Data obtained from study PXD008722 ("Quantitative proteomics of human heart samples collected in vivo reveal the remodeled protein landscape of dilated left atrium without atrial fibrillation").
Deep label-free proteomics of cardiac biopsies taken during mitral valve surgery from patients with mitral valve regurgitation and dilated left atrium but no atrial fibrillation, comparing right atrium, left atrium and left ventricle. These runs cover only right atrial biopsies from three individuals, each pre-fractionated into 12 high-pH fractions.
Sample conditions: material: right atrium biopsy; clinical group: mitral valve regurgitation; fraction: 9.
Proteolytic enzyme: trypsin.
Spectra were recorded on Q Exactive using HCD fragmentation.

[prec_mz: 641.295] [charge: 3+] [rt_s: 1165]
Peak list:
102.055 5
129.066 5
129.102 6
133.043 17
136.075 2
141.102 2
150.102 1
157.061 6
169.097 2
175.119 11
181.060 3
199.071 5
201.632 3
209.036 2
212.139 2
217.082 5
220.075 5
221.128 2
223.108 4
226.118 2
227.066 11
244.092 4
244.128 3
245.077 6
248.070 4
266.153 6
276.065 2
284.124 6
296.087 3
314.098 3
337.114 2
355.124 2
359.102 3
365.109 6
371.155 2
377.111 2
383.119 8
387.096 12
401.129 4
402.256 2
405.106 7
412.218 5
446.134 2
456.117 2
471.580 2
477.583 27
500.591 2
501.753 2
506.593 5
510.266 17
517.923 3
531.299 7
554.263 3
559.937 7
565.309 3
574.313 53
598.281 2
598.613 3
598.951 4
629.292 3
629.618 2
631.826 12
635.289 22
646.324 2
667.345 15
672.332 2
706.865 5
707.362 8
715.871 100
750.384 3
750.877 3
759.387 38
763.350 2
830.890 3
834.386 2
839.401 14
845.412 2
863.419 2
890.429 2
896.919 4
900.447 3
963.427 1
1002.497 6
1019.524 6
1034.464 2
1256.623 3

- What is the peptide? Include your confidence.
  1. EDC(+57.02)SPADKPYIDEARR (99%)

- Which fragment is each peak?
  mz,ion
102.055,a1
133.043,imm(C(cam))
136.075,imm(Y)
141.102,int. PA-28
169.097,int. PA
175.119,y1
201.632,y3^2
217.082,a2
220.075,int. C(+57.02)S-28
227.066,b2-18
244.128,int. DK
245.077,b2
248.070,int. C(+57.02)S
266.153,y4^2
276.065,int. DC(+57.02)
284.124,int. PAD
371.155,int. SPAD
377.111,a3
387.096,b3-18
402.256,y3
405.106,b3
412.218,int. PADK
501.753,y8-17^2
506.593,y13^3
510.266,y8^2
531.299,y4
559.937,y14^3
565.309,y9-18^2
574.313,y9^2
598.281,y15^3
598.613,y15^3 M+1
598.951,y15^3 M+2
629.292,y5-17
631.826,y10^2
635.289,parent-18^3
646.324,y5
667.345,y11^2
672.332,int. PADKPY
706.865,y12-18^2
707.362,y12-17^2
715.871,y12^2
750.384,y13-18^2
750.877,y13-17^2
759.387,y13^2
830.890,y14-17^2
839.401,y14^2
896.919,y15^2
1002.497,y8-17
1019.524,y8